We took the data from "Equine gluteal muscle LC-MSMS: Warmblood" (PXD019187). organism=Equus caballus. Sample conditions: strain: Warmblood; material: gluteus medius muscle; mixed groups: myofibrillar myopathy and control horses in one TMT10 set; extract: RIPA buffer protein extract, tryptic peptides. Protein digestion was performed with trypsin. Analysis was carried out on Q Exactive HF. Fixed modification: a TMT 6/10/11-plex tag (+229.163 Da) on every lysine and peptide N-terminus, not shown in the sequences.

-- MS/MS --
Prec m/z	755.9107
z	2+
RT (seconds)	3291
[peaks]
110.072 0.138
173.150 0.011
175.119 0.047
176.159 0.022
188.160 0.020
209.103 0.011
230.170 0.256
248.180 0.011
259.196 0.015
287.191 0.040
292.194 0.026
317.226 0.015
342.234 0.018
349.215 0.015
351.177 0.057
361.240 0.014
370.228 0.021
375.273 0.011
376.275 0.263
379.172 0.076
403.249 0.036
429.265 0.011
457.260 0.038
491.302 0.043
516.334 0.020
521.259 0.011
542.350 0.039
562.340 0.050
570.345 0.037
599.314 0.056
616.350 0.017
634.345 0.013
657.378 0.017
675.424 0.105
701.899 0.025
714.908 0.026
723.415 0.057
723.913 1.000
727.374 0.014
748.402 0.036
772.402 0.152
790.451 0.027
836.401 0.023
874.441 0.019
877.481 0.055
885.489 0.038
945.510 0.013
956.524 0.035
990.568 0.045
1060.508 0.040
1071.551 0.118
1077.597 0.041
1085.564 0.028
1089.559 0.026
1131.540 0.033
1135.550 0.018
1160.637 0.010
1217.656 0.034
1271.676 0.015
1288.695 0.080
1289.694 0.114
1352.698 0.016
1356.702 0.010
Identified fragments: 230.17 [cleaved tag]; 259.20 [a1]; 287.19 [b1]; 370.23 [b2-CH4SO]; 376.28 [y1]; 457.26 [b3-CH4SO]; 491.30 [y2]; 521.26 [b3]; 562.34 [y3]; 570.35 [b4-CH4SO]; 634.35 [b4]; 657.38 [b5-CH4SO]; 675.42 [y4]; 723.91 [precursor-CH4SO^2]; 772.40 [b6-CH4SO]; 790.45 [y5]; 836.40 [b6]; 877.48 [y6]; 885.49 [b7-CH4SO]; 956.52 [b8-CH4SO]; 990.57 [y7]; 1071.55 [b9-CH4SO]; 1077.60 [y8]; 1135.55 [b9]; 1160.64 [y9-CH4SO]
Candidate: GM[+15.9949]SISDLADK, probability 0.99
Formula: C58[13C]8H113N13[15N]2O22S
Precursor error: -3.0 ppm
Explained intensity: 66%
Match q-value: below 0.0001
Measured neutral mass: 1509.807 Da
Stretches of unproven order: none